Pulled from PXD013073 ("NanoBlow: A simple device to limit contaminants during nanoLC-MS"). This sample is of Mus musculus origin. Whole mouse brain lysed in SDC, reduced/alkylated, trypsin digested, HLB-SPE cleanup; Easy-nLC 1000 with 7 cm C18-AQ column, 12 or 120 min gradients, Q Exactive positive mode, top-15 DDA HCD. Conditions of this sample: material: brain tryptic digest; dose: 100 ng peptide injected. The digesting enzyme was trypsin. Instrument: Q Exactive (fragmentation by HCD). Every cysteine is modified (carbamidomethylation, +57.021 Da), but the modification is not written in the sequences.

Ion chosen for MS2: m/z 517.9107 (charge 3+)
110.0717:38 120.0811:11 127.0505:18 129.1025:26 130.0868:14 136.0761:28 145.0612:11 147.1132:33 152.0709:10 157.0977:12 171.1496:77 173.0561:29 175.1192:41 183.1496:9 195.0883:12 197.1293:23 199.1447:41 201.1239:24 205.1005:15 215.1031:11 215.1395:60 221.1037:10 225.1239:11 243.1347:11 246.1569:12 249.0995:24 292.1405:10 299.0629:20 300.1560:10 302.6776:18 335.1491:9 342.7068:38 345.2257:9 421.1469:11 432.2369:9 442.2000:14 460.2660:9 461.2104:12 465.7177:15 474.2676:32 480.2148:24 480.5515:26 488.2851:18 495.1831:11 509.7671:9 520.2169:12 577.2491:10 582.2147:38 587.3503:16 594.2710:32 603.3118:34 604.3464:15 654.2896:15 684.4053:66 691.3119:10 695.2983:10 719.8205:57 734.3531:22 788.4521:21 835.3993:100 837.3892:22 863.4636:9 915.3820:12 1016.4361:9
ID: IGGHGAEYGAEALER plus a sodium ion in place of a proton (+21.982 Da), site not determined, probability 40%
Interpreted peaks:
- 110.0717: H immonium
- 136.0761: Y immonium
- 175.1192: y1
- 442.2000: y12 3+
- 461.2104: y13 3+
- 480.2148: y14 3+
- 480.5515: y14 3+ 13C
- 488.2851: y4
- 594.2710: y11 2+
- 654.2896: y12-NH3 2+
- 691.3119: y13 2+
- 719.8205: y14 2+